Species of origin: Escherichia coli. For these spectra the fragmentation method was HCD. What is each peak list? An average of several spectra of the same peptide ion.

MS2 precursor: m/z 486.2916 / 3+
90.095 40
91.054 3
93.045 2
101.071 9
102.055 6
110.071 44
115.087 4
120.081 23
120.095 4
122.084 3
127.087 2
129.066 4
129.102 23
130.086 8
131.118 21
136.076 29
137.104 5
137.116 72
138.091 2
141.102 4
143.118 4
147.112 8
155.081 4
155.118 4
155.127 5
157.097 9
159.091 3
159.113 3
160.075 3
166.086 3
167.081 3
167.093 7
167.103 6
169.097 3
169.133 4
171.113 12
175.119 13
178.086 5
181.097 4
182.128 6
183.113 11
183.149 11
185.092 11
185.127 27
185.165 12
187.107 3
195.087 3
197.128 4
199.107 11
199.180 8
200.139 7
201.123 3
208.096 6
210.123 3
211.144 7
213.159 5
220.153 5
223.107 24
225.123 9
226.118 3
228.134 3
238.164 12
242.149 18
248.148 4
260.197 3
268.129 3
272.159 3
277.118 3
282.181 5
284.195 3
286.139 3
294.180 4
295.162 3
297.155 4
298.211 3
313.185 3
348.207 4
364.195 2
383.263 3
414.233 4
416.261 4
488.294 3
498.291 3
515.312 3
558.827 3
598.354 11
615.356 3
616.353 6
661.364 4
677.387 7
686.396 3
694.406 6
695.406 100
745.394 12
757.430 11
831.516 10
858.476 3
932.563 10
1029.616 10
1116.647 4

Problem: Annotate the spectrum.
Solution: 101.071 = imm(Q), 157.097 = y2++, 185.127 = y1, 199.107 = y3-NH3++, 225.123 = b2-NH3, 242.149 = b2, 268.129 = int. SPT-H2O, 282.181 = int. PLA, 286.139 = int. SPT, 313.185 = y2, 348.207 = y6++, 414.233 = y3, 416.261 = y7++, 515.312 = y9++, 558.827 = y10++, 598.354 = y5, 695.406 = y6, 831.516 = y7, 932.563 = y8, 1029.616 = y9, 1116.647 = y10

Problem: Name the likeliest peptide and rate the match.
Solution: IQVSPTK(+8)PLATQR(+10)
P(correct): 99%

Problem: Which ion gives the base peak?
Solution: Assignment for m/z 695.406: y6, i.e. the last 6 residues (PLATQR), charge 1+.

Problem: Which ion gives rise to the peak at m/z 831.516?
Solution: Ion: y7. m/z: 831.516. Corresponds to the last 7 residues (KPLATQR), charge 1+.

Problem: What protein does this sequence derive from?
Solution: NADP-dependent malic enzyme (maeB, P76558), residues 21 to 33.

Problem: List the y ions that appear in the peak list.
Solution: y1, y2, y3, y5, y6, y7, y8, y9 and y10.